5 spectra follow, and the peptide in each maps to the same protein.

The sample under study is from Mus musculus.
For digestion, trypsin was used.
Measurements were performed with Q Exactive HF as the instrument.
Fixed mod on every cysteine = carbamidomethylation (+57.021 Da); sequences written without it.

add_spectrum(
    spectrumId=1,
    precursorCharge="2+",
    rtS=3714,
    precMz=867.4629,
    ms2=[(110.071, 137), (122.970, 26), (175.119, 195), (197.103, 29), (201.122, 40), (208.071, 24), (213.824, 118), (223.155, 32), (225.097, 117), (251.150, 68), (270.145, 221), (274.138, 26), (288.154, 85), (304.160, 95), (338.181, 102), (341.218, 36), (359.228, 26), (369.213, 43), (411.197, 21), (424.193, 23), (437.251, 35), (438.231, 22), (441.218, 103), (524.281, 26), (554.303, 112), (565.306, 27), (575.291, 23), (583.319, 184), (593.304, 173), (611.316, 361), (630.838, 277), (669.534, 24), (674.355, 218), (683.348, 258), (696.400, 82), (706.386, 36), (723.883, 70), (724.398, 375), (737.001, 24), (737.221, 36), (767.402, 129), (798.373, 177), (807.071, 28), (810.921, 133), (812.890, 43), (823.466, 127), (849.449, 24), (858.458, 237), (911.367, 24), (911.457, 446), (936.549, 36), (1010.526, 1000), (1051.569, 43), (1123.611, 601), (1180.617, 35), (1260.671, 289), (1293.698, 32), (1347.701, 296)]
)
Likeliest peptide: LSSVSHIVLDEIHER
Assignment confidence: 99%
Labelled peaks:
175.119 → y1
304.160 → y2
441.218 → y3
554.303 → y4
683.348 → y5
798.373 → y6
911.457 → y7
1010.526 → y8
1123.611 → y9
1260.671 → y10
630.838 → y10^2
1347.701 → y11
674.355 → y11^2
723.883 → y12^2
767.402 → y13^2
810.921 → y14^2
201.122 → b2
288.154 → b3
611.316 → b6
724.398 → b7
823.466 → b8
936.549 → b9
1051.569 → b10
1180.617 → b11
1293.698 → b12
424.193 → y3-NH3
270.145 → b3-H2O
369.213 → b4-H2O
593.304 → b6-H2O
706.386 → b7-H2O
583.319 → a6
696.400 → a7
858.458 → precursor-H2O^2
197.103 → int. SH-CO
223.155 → int. HI-CO
225.097 → int. SH
251.150 → int. HI
274.138 → int. SSV
338.181 → int. SHI
411.197 → int. SVSH
437.251 → int. VSHI
110.071 → H immonium

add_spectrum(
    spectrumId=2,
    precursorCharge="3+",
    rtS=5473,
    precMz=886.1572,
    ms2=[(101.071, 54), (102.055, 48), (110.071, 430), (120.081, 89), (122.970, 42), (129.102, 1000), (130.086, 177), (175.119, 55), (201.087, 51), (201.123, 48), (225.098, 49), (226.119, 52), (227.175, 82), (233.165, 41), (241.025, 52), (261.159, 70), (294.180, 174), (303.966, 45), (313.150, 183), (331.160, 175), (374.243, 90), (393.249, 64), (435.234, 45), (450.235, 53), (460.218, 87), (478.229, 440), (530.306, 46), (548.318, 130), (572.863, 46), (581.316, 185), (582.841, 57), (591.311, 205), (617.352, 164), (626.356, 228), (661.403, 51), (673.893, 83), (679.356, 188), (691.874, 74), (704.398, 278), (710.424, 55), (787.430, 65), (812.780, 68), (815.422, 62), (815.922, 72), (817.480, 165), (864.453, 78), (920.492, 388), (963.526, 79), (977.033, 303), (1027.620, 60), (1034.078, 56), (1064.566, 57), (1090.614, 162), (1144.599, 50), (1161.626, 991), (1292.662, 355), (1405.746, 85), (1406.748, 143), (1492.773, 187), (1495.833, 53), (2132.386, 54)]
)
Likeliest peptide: SDKFLIIPLHSLMPTVNQTQVFK
Assignment confidence: 99%
Labelled peaks:
294.180 → y2
393.249 → y3
261.159 → y4^2
864.453 → y7
963.526 → y8
1064.566 → y9
1161.626 → y10
581.316 → y10^2
1292.662 → y11
1405.746 → y12
1492.773 → y13
815.422 → y14^2
920.492 → y16^2
977.033 → y17^2
331.160 → b3
478.229 → b4
591.311 → b5
704.398 → b6
817.480 → b7
1027.620 → b9
582.841 → b10^2
626.356 → b11^2
1495.833 → b13
129.102 → y1-H2O
130.086 → y1-NH3
1144.599 → y10-NH3
313.150 → b3-H2O
460.218 → b4-H2O
617.352 → b11-H2O^2
673.893 → b12-H2O^2
450.235 → a4
201.123 → int. SL
225.098 → int. HS
227.175 → int. LI
374.243 → int. FLI
435.234 → int. PLHS
548.318 → int. PLHSL
679.356 → int. PLHSLM
101.071 → Q immonium
110.071 → H immonium
120.081 → F immonium
815.922 → y14^2 iso1
1406.748 → y12 iso1

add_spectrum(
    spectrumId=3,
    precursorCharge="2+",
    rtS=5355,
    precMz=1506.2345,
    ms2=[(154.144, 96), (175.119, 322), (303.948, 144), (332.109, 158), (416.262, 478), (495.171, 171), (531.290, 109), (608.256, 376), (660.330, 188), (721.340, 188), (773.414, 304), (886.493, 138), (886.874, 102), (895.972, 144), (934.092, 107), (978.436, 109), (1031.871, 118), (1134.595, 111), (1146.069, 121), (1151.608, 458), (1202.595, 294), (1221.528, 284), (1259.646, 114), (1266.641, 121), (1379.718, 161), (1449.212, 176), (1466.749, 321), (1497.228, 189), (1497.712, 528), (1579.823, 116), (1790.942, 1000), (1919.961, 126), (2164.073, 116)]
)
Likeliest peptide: DSEYLLQENEPNLSLDQHLLEDLQR
Assignment confidence: 99%
Labelled peaks:
175.119 → y1
416.262 → y3
531.290 → y4
660.330 → y5
773.414 → y6
886.493 → y7
1151.608 → y9
1266.641 → y10
1379.718 → y11
1466.749 → y12
1579.823 → y13
1790.942 → y15
895.972 → y15^2
1919.961 → y16
1146.069 → y19^2
1202.595 → y20^2
332.109 → b3
495.171 → b4
608.256 → b5
721.340 → b6
978.436 → b8
1221.528 → b10
1134.595 → y9-NH3
1497.228 → precursor-H2O^2
1497.712 → precursor-NH3^2

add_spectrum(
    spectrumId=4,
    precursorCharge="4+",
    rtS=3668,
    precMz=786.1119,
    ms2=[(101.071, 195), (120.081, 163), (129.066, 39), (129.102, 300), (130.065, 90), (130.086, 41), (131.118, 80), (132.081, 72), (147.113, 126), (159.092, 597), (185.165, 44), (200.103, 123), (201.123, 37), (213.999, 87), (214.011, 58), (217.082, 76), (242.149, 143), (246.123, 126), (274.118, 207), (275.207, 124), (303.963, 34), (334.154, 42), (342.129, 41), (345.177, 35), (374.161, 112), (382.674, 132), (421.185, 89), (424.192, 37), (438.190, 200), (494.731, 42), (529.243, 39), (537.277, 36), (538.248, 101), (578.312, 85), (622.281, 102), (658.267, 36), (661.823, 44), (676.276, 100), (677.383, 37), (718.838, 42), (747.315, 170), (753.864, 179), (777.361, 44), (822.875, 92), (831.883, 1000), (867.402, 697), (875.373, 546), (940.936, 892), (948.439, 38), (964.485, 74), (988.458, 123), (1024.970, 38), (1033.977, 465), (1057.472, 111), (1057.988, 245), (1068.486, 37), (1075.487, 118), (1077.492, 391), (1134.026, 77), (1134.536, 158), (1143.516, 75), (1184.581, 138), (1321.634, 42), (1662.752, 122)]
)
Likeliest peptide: TDKDSEAQISWFAPEDHGYGTEVSSEKK
Assignment confidence: 99%
Labelled peaks:
147.113 → y1
275.207 → y2
578.312 → y5
677.383 → y6
964.485 → y9
1184.581 → y11
1321.634 → y12
718.838 → y13^2
1662.752 → y15
831.883 → y15^2
867.402 → y16^2
940.936 → y17^2
1033.977 → y18^2
1077.492 → y19^2
1134.026 → y20^2
217.082 → b2
345.177 → b3
274.118 → b5^2
676.276 → b6
747.315 → b7
374.161 → b7^2
875.373 → b8
438.190 → b8^2
988.458 → b9
494.731 → b9^2
1075.487 → b10
538.248 → b10^2
129.102 → y1-H2O
130.086 → y1-NH3
822.875 → y15-H2O^2
1024.970 → y18-H2O^2
1068.486 → y19-H2O^2
658.267 → b6-H2O
1057.472 → b10-H2O
529.243 → b10-H2O^2
622.281 → b11-H2O^2
200.103 → int. AQ
201.123 → int. IS
242.149 → int. QI
334.154 → int. WF
342.129 → int. PED
421.185 → int. SWF
101.071 → Q immonium
120.081 → F immonium
159.092 → W immonium
1134.536 → y20^2 iso1

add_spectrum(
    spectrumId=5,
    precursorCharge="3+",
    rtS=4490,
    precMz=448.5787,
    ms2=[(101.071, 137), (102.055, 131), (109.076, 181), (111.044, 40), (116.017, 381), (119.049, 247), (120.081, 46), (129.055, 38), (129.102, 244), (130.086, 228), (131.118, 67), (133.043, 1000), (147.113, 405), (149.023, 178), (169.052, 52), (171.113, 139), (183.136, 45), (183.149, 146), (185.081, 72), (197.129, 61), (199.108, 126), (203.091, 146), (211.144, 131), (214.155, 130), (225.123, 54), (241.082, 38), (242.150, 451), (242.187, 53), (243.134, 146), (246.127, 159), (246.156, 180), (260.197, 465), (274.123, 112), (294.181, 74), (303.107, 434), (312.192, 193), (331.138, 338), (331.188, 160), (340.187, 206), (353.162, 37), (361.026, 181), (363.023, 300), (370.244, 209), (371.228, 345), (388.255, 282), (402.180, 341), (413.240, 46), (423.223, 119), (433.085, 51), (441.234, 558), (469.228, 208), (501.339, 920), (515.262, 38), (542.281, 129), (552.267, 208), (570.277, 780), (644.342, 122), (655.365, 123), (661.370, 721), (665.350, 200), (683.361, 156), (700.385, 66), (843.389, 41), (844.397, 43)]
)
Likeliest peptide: TPLEELCLQIK
Assignment confidence: 99%
Labelled peaks:
147.113 → y1
260.197 → y2
388.255 → y3
501.339 → y4
661.370 → y5
331.188 → y5^2
199.108 → b2
312.192 → b3
441.234 → b4
570.277 → b5
683.361 → b6
843.389 → b7
129.102 → y1-H2O
130.086 → y1-NH3
242.187 → y2-H2O
370.244 → y3-H2O
371.228 → y3-NH3
644.342 → y5-NH3
294.181 → b3-H2O
423.223 → b4-H2O
552.267 → b5-H2O
665.350 → b6-H2O
171.113 → a2
413.240 → a4
542.281 → a5
655.365 → a6
183.149 → int. PL-CO
211.144 → int. PL
214.155 → int. LQ-CO
225.123 → int. LE-H2O
242.150 → int. LQ
243.134 → int. LE
246.127 → int. LC-CO
274.123 → int. LC
340.187 → int. PLE
402.180 → int. CLQ
469.228 → int. PLEE
515.262 → int. LCLQ
101.071 → Q immonium
102.055 → E immonium
133.043 → C(cam) immonium
844.397 → b7 iso1

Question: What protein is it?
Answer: ATP-dependent DNA/RNA helicase DHX36 (Dhx36, Q8VHK9).

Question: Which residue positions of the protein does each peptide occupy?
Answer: TDKDSEAQISWFAPEDHGYGTEVSSEKK (99-126), DSEYLLQENEPNLSLDQHLLEDLQR (159-183), LSSVSHIVLDEIHER (318-332), SDKFLIIPLHSLMPTVNQTQVFK (509-531), TPLEELCLQIK (627-637).

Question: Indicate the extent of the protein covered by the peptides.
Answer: Covered residues: 102/1001 (10%).